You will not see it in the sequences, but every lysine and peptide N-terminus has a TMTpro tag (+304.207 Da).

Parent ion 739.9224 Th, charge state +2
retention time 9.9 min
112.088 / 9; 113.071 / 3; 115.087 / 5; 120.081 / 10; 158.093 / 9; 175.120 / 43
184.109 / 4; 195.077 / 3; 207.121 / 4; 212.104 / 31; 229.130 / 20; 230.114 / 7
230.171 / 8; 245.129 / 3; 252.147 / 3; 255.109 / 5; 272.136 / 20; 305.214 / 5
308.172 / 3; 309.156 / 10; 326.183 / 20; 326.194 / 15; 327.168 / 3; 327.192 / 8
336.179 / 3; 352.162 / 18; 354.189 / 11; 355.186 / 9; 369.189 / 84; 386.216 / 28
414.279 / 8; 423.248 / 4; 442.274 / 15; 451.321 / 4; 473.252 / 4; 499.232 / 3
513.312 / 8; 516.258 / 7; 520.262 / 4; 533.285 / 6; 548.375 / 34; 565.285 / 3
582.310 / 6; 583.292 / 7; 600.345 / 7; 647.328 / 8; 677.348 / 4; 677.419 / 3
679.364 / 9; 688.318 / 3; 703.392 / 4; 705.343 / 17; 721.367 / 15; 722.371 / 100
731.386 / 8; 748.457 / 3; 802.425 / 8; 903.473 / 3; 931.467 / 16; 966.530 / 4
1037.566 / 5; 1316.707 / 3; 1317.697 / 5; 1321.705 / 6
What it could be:
#1 HASMAEPK (99%)
Calculated monoisotopic mass: 1477.8208 Da
Precursor error: +6.4 ppm
Bond coverage: 7 of 7
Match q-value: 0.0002
Protein match: Beta-2-microglobulin (B2m, P01887)
Position in protein: 104-111
Organism: Mus musculus
Order not fixed by the main ion series: none
Marked peaks: tag ion at 305.21; a1 at 414.28; b1 at 442.27; y1 at 451.32; b2 at 513.31; y2 at 548.38; b3 at 600.35; y3 at 677.42; a4 at 703.39; b4 at 731.39; y4 at 748.46; b5 at 802.43; a6 at 903.47; b6 at 931.47; y6 at 966.53; y7 at 1037.57

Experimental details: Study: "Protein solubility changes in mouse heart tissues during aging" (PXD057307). Sampled organism(s): Mus musculus. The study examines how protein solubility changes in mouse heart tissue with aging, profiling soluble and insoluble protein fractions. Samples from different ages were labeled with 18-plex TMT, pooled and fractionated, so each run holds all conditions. Recorded for this sample: material: heart tissue; fraction: 31. Protease: trypsin. How were the spectra acquired? On Q Exactive HF, using HCD.